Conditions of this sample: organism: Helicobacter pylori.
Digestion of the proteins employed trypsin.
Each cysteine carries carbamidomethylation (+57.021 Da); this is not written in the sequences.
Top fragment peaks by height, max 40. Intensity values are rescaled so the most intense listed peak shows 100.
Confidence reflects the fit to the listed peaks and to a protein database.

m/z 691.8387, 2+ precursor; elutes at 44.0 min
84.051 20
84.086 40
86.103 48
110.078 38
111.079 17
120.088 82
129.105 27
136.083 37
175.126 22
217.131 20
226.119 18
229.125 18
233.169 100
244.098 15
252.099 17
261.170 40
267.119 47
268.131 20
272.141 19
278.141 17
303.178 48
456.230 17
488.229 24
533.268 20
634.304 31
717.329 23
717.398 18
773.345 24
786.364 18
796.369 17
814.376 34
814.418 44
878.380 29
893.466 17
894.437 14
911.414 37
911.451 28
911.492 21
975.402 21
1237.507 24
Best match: LFFPPM[Oxidation]TTEQR, probability 99%
Modifications: oxidation on M6 | Elemental formula: C63H95N15O18S | Mass error: -5.2 ppm | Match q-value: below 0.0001 | Source protein: Ribosome-recycling factor (frr, Q9ZJX1) | Position in protein: 100-110 | Precursor neutral mass: 1381.663 Da
Matched peaks:
a2 233.17
y2 303.18
y5 634.30
y7 878.38
y8-CH4SO 911.45
y8++ 488.23
y1 175.13
y4 533.27
y8-CH4SO++ 456.23